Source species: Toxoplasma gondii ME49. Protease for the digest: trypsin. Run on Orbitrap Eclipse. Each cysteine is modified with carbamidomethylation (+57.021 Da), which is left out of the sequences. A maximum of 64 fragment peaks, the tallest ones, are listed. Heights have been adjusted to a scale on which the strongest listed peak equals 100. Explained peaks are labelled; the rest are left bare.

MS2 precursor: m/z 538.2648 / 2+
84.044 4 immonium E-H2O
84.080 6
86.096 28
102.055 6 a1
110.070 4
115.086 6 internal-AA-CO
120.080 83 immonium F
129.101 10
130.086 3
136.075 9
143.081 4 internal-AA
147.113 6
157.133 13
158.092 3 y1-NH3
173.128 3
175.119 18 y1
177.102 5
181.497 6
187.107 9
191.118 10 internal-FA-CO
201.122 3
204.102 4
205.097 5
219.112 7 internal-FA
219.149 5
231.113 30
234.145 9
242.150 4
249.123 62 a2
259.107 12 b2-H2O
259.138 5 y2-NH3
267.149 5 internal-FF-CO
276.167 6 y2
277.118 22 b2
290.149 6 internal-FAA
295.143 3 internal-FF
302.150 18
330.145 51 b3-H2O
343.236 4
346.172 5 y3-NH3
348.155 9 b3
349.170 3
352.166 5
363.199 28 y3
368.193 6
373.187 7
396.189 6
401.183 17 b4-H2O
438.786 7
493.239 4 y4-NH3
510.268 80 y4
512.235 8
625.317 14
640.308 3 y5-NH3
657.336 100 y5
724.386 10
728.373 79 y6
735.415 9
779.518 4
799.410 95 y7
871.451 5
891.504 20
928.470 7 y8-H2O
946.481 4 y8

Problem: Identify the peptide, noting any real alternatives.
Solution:
1. EFAAFFSTR | 0.99

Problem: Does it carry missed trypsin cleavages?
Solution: No site was missed.

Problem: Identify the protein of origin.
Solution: Oxidoreductase, short chain dehydrogenase/reductase family protein (TGME49_309265, S8G3V4), residues 388 to 396.

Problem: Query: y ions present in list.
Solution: y1, y2, y3, y4, y5, y6, y7 and y8.